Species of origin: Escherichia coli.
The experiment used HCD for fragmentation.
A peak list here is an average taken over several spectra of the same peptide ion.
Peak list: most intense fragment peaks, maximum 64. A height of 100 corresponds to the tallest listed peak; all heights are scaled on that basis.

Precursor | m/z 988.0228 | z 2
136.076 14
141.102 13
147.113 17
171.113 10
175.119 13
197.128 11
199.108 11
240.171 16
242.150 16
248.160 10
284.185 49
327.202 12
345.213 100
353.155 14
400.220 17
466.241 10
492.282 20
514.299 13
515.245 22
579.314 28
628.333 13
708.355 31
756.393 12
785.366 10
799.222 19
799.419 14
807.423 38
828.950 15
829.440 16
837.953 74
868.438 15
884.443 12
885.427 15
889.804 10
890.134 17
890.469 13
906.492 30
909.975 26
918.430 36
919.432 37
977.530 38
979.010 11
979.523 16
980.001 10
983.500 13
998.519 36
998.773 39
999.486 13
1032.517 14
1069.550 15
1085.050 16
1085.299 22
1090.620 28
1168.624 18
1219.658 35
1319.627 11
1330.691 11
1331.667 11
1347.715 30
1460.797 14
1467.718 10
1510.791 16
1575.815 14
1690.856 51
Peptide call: (+57.02)-VKDDLQELAVVESFPTK [fairly high, 90%]; or VK(+57.02)DDLQELAVVESFPTK [very low, 5%]
The doubt is over which residue is modified.
Modified residues: carbamidomethylation on the N-terminus
Share of listed intensity explained: 55%
Protein: Translation initiation factor IF-3 (infC, P0A707)
Organism: Escherichia coli
Assigned peaks (best match):
345.213,y3
1690.856,y15
977.530,y9
807.423,y7
998.519,b8
1219.658,y11
708.355,y6
906.492,y8
1347.715,y12
1090.620,y10
579.314,y5
909.975,y16 2+
515.245,b4
492.282,y4
1168.624,b10
147.113,y1
400.220,b3
979.523,prec-H2O 2+ isotope
242.150,int(LQ)
1069.550,b9
885.427,b7
1575.815,y14
1460.797,y13
628.333,b5
327.202,y3-H2O
756.393,b6
1330.691,y12-NH3
199.108,int(PT)
979.010,prec-H2O 2+
171.113,int(AV)
248.160,y2